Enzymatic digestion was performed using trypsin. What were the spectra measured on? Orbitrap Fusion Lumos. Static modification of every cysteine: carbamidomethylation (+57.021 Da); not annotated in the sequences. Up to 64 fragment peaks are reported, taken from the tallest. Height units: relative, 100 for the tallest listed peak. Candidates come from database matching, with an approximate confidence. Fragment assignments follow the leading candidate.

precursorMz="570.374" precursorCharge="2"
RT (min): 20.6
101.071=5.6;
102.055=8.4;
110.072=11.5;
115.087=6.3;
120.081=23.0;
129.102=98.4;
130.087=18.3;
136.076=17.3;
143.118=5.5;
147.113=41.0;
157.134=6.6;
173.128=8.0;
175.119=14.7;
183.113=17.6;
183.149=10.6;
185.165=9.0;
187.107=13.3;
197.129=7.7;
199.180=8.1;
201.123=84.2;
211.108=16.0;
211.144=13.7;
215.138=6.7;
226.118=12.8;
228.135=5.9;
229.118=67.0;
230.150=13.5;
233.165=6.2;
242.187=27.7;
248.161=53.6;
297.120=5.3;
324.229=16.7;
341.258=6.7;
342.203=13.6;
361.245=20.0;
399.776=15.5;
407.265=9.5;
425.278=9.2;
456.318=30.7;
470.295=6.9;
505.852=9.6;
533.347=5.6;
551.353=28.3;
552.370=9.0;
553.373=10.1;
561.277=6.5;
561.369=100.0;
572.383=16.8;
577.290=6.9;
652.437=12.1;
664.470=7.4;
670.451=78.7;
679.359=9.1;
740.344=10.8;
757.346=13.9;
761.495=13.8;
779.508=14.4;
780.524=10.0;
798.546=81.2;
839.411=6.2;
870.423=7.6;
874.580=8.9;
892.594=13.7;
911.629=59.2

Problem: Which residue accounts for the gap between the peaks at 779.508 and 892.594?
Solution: Between the peaks lies a gap of 113.086, matching leucine or isoleucine (L/I), for which the residue mass is 113.084.

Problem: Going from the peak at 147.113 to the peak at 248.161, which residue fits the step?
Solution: gap=101.048; residue=threonine (T); residue mass=101.048

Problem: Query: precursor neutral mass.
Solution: The expression (m/z − 1.00728) × 2 evaluates to 1138.733 Da.

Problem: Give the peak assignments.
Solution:
561.369	precursor-H2O^2
129.102	y1-H2O
201.123	a2
798.546	y7
670.451	y6
229.118	b2
911.629	y8
248.161	y2
147.113	y1
456.318	y8^2
551.353	b5-H2O
242.187	int(IK)
361.245	y3
130.087	y1-NH3
324.229	int(PLL)
211.108	b2-H2O
399.776	y7^2
779.508	b7
761.495	b7-H2O
211.144	int(PL)
892.594	b8
342.203	b3
230.150	y2-H2O
652.437	y6-H2O
183.149	int(PL-CO)
553.373	y5-H2O
505.852	y9^2
425.278	int(PLLT)
874.580	b8-H2O
102.055	a1
197.129	int(VP)
470.295	b4
215.138	int(LT)

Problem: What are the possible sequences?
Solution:
* EVIKVPLLTK, 99%

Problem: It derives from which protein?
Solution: Chemotaxis protein CheV (VC_2006, Q9KQJ2), residues 42 to 51.